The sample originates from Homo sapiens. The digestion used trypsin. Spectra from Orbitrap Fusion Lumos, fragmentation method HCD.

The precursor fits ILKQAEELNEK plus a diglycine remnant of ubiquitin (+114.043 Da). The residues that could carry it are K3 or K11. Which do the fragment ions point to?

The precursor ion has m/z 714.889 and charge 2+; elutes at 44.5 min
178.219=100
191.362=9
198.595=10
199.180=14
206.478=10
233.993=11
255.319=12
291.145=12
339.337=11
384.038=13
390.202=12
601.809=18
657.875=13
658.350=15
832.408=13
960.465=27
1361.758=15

Compatible with y7 at 832.408 and y8 at 960.465: K3. Not compatible: K11. The residue carrying it is K3: ILK[GG]QAEELNEK.

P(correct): 99%
Explained peaks: 199.180 a2, 390.202 y3, 601.809 y9(2+), 658.350 y10(2+), 832.408 y7, 960.465 y8